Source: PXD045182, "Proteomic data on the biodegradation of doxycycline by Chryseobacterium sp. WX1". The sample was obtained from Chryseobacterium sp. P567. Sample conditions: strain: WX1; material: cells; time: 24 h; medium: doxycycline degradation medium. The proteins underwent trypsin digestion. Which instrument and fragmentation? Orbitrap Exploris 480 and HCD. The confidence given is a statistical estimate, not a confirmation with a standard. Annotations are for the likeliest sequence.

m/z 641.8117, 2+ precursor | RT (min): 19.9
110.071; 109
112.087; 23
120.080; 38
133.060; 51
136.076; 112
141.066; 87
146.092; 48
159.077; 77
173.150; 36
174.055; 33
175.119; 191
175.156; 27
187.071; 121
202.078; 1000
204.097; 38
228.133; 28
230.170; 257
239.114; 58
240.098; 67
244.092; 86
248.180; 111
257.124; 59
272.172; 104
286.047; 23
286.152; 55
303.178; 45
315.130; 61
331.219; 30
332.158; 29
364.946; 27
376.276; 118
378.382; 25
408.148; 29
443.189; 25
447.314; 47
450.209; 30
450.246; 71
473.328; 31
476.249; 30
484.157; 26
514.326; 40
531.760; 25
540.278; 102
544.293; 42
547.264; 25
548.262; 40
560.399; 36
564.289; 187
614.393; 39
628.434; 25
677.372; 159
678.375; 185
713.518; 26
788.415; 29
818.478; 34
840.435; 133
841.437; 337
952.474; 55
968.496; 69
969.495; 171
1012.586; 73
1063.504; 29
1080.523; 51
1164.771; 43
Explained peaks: y1 +R (175.119) | y2 +Q (303.178) | y3 +F (450.246) | y4 +N (564.289) | y5 +I (677.372) | y6 +Y (840.435) | y7 +Q (968.496) | b2 +AD (187.071) | b3 +Q (315.130) | b4 +Q (443.189) | y2-NH3 (286.152) | y4-NH3 (547.264) | a2 (159.077) | immonium R-NH3 (112.087) | immonium F (120.080) | immonium Y (136.076)
Match: ADQQYINFQR, near certain, 99%
Formula: C56H83N17O18; Bond coverage: 8 of 9; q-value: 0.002; Precursor neutral mass: 1281.609 Da; Residues whose order the peaks leave open: A1-D2